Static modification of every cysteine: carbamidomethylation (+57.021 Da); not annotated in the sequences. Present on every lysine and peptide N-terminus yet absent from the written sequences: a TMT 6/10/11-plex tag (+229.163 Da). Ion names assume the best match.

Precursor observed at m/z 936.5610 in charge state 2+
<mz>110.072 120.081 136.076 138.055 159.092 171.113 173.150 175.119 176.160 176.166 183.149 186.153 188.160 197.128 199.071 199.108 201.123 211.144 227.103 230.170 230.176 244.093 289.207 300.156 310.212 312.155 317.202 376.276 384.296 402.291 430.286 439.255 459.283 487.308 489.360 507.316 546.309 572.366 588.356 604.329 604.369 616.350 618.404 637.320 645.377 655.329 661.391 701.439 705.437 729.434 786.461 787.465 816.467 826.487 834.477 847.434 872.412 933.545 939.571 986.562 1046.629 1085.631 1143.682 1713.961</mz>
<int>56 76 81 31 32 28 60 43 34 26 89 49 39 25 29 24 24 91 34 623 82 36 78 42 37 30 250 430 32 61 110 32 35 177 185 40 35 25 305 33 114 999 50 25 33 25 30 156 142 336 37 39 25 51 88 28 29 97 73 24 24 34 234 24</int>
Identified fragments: y1 at 376.276 | y2 at 489.360 | y3 at 618.404 | y4 at 705.437 | y5 at 834.477 | y6 at 933.545 | y7 at 1046.629 | y8 at 1143.682 | b1 at 317.202 | b2 at 430.286 | b3 at 487.308 | b4 at 616.350 | b5 at 729.434 | b6 at 826.487 | b7 at 939.571 | y5-H2O at 816.467 | a1 at 289.207 | a2 at 402.291 | a4 at 588.356 | a5 at 701.439 | internal LG at 171.113 | internal IP-CO at 183.149 | internal IP at 211.144 | internal LGE at 300.156 | internal PIV at 310.212 | internal PIVE at 439.255 | internal PIVESE at 655.329 | tag ion at 230.170
Proposed peptide: SLGEIPIVESEIK, 99%
Mods: only the fixed ones
Molecular formula: C79[13C]8H148N16[15N]2O26
Precursor mass error: +2.8 ppm
Matched intensity: 77%
Cleavages seen: 12 of 12
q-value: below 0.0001
Measured neutral mass: 1871.107 Da
Order not fixed by the main ion series: none

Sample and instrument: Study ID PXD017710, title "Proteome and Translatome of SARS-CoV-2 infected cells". The sample was prepared from Homo sapiens. Conditions of this sample: run type: fraction series; material: cells; fraction: 3. Digest: trypsin. How were the spectra acquired? On Q Exactive HF, using HCD.